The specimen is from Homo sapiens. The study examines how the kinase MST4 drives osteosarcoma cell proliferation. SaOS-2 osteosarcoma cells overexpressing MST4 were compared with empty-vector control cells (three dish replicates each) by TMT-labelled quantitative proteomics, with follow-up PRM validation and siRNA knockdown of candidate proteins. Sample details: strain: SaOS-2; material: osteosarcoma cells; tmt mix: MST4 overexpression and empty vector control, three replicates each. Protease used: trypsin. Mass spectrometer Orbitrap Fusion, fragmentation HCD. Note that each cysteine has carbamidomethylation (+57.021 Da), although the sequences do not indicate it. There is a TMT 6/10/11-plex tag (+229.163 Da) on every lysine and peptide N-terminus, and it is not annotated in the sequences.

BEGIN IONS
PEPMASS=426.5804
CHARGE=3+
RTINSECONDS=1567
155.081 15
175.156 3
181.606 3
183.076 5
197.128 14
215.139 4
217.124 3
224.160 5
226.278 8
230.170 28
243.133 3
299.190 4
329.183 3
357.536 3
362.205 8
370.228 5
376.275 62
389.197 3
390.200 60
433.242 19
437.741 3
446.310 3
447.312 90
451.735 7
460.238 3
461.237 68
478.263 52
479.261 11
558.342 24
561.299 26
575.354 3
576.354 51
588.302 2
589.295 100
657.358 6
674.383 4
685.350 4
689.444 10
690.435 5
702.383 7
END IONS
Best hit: CAQIEAK (confident, 99%)
Modifications: only the fixed ones | Molecular formula: C49[13C]8H98N12[15N]2O16S | Calculated mass: 1276.7215 Da | Precursor mass error: -1.7 ppm | Share of listed intensity explained: 78% | Cleavages seen: 6 of 6 | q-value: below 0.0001 | From protein: Nucleosome assembly protein 1-like 1 (NAP1L1, P55209) | Residues: 88-94 | Precursor neutral mass: 1276.719 Da | Residues the ladder does not order: none
Fragment annotation: int. IE-28 (215.139) | y2^2 (224.160) | tag ion (230.170) | int. IE (243.133) | a1 (362.205) | y1 (376.275) | b1 (390.200) | a2 (433.242) | y2 (447.312) | b2 (461.237) | y3-18 (558.342) | a3 (561.299) | y3 (576.354) | b3 (589.295) | a4 (674.383) | b4-17 (685.350) | y4 (689.444) | b4 (702.383)